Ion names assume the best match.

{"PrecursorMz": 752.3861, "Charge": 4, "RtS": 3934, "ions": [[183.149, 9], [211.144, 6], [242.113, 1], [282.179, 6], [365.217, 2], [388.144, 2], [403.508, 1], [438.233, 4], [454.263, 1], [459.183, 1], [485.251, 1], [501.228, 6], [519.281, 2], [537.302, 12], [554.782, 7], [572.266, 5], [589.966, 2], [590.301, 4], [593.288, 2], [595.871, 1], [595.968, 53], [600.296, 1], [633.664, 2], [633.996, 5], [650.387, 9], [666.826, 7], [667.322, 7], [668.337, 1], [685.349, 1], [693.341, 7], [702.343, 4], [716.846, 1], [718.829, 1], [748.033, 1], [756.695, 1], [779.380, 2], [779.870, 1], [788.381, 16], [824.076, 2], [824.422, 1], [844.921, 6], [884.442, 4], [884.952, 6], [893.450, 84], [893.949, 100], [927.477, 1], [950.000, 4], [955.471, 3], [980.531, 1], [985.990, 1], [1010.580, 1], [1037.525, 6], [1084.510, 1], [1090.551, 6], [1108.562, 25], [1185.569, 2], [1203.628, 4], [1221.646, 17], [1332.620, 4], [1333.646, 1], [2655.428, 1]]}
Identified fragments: 893.95 = y15²⁺ 13C, 893.45 = y15²⁺, 595.97 = y15³⁺, 1108.56 = b12, 1221.65 = b13, 788.38 = y13²⁺, 537.30 = b6, 650.39 = b7, 183.15 = internal LP-CO, 667.32 = y10²⁺ 13C, 693.34 = y5, 666.83 = y10²⁺, 1037.53 = b11, 211.14 = internal LP, 1090.55 = b12-H2O, 282.18 = internal ALP, 844.92 = y14²⁺, 1203.63 = b13-H2O, 438.23 = b5, 950.00 = y16²⁺, 702.34 = y11²⁺, 1332.62 = y10, 884.44 = y15-H2O²⁺, 955.47 = y7, 388.14 = internal GSQD, 593.29 = y9²⁺, 1185.57 = y9, 779.38 = y13-H2O²⁺, 824.08 = y22³⁺, 633.66 = y16³⁺, 779.87 = y13-NH3²⁺, 1084.51 = y8, 454.26 = internal PIATA, 242.11 = b3, 485.25 = y3
Putative IDs:
#1 GPSPVVLGSQDALPIATAFTEYVHAYFR (prob. 99%)
Mods: none; Molecular formula: C140H208N34O40; Monoisotopic mass: 3005.5287 Da; Precursor mass error: -4.5 ppm; Intensity explained: 87%; Taxon: Homo sapiens; Precursor neutral mass: 3005.515 Da

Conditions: The analysed material came from Homo sapiens. enzyme=trypsin. Fragmentation method: HCD.